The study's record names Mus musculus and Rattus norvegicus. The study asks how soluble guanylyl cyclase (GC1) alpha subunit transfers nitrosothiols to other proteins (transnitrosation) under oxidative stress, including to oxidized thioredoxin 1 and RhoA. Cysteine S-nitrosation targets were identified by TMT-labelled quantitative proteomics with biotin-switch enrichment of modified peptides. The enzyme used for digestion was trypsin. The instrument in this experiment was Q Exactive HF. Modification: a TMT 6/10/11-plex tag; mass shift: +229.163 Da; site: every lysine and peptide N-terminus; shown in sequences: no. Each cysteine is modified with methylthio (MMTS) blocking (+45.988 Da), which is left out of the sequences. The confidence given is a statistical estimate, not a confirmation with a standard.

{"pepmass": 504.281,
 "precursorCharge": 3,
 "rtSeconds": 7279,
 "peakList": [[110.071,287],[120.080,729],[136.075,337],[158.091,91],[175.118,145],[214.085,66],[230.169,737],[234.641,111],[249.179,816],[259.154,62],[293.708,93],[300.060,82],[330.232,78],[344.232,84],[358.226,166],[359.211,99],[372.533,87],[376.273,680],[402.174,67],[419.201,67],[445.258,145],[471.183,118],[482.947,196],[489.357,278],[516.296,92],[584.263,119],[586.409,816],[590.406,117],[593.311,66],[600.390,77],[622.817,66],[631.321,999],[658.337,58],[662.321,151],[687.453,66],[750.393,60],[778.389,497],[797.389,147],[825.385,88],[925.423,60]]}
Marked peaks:
ion	m/z
immonium F	120.080
intact tag	230.169
y3++	293.708
a1	330.232
b1	358.226
y1	376.273
b2	445.258
precursor-CH4SO+++	482.947
y2	489.357
b3	516.296
y3	586.409
b4	631.321
a5	750.393
b5	778.389
b6	925.423
Best candidate: QSADFM(ox)PLK (99%)
Modifications: oxidation on M6
Elemental formula: C62[13C]8H113N13[15N]2O19S